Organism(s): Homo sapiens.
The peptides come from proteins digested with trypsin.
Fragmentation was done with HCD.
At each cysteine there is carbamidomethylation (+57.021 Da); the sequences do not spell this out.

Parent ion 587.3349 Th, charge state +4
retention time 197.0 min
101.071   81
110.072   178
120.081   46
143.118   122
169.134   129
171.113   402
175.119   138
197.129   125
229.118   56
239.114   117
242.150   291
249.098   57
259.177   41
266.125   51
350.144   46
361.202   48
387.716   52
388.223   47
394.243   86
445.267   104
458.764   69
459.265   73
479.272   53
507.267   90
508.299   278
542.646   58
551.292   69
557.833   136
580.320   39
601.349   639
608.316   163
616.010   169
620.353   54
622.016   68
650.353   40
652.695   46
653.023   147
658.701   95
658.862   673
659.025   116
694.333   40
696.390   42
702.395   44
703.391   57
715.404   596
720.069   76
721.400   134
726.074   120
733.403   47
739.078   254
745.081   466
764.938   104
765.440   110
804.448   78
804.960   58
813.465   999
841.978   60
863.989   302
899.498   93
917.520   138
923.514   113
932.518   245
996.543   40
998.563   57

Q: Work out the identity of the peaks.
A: immonium Q 101.071, immonium H 110.072, a_2 143.118, int PV-CO 169.134, b_2 171.113, y_1 175.119, int PV 197.129, int LD 229.118, int HT 239.114, b_3 242.150, int QH 266.125, b_7^2 361.202, y_6^2 394.243, y_7^2 458.764, b_9^2 459.265, y_8^2 508.299, y_14^3 542.646, y_9^2 557.833, y_10^2 601.349, b_12-NH3^2 608.316, b_6 620.353, y_16^3 622.016, y_11-NH3^2 650.353, y_11^2 658.862, y_18^3 702.395, b_7-H2O 703.391, y_12^2 715.404, b_7 721.400, y_19^3 726.074, y_20^3 745.081, y_13^2 764.938, y_13^2 13C 765.440, y_14^2 813.465, y_15^2 863.989, b_9 917.520, y_16-H2O^2 923.514, y_16^2 932.518, y_17^2 996.543, y_8-NH3 998.563

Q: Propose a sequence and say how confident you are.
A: LGALQHTPVLDSVVEETLRLR, secure

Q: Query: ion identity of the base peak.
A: At m/z 813.465 the ion is y_14^2, which denotes the last 14 residues (PVLDSVVEETLRLR), charge 2+.

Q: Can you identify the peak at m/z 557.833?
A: The annotation at m/z 557.833 is y_9^2, which stands for the last 9 residues (VVEETLRLR), charge 2+.